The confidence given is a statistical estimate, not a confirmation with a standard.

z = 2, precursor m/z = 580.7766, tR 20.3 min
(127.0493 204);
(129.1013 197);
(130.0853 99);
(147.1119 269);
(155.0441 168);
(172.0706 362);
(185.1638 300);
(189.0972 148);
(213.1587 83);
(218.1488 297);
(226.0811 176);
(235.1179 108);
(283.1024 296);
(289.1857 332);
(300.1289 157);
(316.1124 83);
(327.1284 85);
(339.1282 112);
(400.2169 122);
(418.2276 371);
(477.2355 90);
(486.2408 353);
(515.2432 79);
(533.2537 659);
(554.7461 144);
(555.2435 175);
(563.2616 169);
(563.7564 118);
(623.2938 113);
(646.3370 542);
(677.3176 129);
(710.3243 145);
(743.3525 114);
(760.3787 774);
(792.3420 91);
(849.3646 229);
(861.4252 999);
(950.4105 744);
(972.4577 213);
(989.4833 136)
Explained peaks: 147.1119 [y1], 218.1488 [y2], 289.1857 [y3], 418.2276 [y4], 533.2537 [y5], 646.3370 [y6], 760.3787 [y7], 861.4252 [y8], 989.4833 [y9], 172.0706 [b2], 300.1289 [b3], 129.1013 [y1-H2O], 130.0853 [y1-NH3], 400.2169 [y4-H2O], 515.2432 [y5-H2O], 743.3525 [y7-NH3], 972.4577 [y9-NH3], 486.2408 [y9-H2O(2+)], 155.0441 [b2-NH3], 283.1024 [b3-NH3], 316.1124 [int DEA]
Candidate: GNQTNLDEAAK
Probability: 99%
Mods: none | Elemental formula: C46H77N15O20 | Intensity explained: 66% | Measured neutral mass: 1159.539 Da

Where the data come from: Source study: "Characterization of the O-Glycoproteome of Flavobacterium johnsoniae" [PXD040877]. The biological source of the sample is Flavobacterium johnsoniae UW101. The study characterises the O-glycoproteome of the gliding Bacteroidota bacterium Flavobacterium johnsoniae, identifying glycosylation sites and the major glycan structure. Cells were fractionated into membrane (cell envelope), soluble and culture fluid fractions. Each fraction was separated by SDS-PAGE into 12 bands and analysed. Conditions of this sample: strain: UW101; material: soluble fraction; extract: SDS-PAGE gel bands, trypsin digest. Enzyme: trypsin. Source instrument: Orbitrap Fusion Lumos.